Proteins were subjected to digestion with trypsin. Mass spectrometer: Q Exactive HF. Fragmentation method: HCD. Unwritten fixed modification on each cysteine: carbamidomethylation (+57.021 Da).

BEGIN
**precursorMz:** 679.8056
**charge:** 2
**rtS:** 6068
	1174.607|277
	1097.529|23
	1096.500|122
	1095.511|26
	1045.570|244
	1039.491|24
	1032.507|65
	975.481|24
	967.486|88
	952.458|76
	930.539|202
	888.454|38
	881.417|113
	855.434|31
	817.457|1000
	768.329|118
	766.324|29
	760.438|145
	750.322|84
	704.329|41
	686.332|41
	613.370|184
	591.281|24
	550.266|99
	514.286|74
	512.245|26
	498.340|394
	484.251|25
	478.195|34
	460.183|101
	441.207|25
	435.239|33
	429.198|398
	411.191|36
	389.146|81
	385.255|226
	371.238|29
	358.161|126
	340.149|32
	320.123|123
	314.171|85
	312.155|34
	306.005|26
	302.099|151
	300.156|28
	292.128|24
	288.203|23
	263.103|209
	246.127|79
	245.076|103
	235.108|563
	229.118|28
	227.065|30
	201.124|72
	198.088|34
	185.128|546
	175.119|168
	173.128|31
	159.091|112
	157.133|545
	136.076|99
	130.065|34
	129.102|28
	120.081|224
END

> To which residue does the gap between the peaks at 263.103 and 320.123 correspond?
The difference is 57.020, which corresponds to glycine (G), residue mass 57.021.

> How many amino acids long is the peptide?
The peptide has 11 residues.

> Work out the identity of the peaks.
y1 175.119, y2 288.203, y3 435.239, y4 550.266, y5 768.329, y6 881.417, y6++ 441.207, y7 952.458, y8 1039.491, y9 1096.500, b2 263.103, b3 320.123, b5 478.195, b6 591.281, y3-CH4SO 371.238, y5-H2O 750.322, y7-CH4SO 888.454, y9-CH4SO 1032.507, b4-H2O 389.146, b5-H2O 460.183, a2 235.108, a3 292.128, imm(F) 120.081, imm(W) 159.091

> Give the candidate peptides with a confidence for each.
DFGSALW(diox)DM(ox)IR (prob. 90%)